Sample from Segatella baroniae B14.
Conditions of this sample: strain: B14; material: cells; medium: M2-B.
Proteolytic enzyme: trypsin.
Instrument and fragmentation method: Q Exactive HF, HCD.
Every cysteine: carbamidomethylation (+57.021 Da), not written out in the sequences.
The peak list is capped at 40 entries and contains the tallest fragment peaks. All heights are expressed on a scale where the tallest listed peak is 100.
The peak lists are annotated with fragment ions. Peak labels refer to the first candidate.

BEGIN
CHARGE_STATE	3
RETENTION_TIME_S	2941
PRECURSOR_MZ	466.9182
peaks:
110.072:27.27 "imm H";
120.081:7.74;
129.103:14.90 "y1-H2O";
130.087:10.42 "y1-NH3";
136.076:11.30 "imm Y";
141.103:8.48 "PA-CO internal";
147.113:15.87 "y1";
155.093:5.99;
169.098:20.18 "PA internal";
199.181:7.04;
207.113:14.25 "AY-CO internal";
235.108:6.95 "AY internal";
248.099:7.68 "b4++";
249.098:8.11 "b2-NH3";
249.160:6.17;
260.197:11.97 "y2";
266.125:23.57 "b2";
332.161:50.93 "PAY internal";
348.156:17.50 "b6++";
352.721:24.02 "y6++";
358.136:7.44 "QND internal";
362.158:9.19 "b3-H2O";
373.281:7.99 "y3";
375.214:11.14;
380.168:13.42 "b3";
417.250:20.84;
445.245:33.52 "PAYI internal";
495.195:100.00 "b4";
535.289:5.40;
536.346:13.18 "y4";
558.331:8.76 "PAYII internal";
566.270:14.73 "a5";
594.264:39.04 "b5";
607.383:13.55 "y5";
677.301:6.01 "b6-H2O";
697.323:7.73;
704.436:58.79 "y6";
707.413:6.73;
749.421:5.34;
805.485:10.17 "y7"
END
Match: HQNDVTPAYIIK, probability 99%
Modifications: none
Formula: C63H99N17O19
Monoisotopic mass: 1397.7303 Da
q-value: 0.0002
Protein: Thioredoxin family protein (PBR_1467, D8DTI3)
Location: 165-176
Observed mass: 1397.733 Da